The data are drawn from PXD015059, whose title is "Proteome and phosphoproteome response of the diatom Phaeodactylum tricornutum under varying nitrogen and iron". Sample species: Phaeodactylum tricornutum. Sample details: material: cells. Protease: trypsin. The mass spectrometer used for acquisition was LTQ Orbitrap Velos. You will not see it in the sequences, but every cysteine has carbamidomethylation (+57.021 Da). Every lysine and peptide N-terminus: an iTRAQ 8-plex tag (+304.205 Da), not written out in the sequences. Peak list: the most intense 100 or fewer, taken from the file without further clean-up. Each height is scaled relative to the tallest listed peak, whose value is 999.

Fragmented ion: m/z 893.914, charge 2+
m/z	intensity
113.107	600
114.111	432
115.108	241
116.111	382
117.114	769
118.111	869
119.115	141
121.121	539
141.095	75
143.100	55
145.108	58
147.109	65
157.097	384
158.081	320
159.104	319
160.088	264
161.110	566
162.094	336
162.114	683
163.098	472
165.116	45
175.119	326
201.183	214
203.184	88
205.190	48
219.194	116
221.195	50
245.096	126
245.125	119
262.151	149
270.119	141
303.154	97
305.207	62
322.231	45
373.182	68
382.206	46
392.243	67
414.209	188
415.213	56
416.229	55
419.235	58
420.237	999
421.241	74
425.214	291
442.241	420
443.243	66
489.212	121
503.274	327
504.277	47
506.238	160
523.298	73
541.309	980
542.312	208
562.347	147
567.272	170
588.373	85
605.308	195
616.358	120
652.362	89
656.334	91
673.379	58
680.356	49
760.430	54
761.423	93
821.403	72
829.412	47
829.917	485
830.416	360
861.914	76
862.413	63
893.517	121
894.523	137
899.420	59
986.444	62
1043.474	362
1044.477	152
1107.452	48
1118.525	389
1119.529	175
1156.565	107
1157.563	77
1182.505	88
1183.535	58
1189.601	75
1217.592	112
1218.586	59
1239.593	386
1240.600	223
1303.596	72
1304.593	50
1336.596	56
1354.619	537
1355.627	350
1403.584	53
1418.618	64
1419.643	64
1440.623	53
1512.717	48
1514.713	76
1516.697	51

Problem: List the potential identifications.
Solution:
1. DM[+15.9949]IGSNEDVPM[+15.9949]SR: 99%

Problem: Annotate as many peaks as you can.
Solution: 420.237 (b1), 541.309 (y5-64), 118.111 (tag reporter), 117.114 (tag reporter), 113.107 (tag reporter), 121.121 (tag reporter), 114.111 (tag reporter), 442.241 (y4-64), 1118.525 (b8-64), 116.111 (tag reporter), 1043.474 (y10-64), 503.274 (b2-64), 175.119 (y1), 115.108 (tag reporter), 542.312 (y5-64 M+1), 605.308 (y5), 1119.529 (b8-64 M+1), 567.272 (b2), 506.238 (y4), 1044.477 (y10-64 M+1), 262.151 (y2), 119.115 (tag reporter), 489.212 (y4-17), 616.358 (b3-64), 245.125 (y2-17), 1217.592 (b9-64), 656.334 (y6-64), 652.362 (a3), 1182.505 (b8), 861.914 (prec-64^2), 421.241 (b1 M+1), 1303.596 (y12-64), 392.243 (a1), 443.243 (y4-64 M+1), 862.413 (prec-64^2 M+1), 986.444 (y9-64), 899.420 (y8-64), 1218.586 (b9-64 M+1), 673.379 (b4-64), 1304.593 (y12-64 M+1), 680.356 (b3), 1107.452 (y10), 504.277 (b2-64 M+1)

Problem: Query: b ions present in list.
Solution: b1, b2, b3 and b8.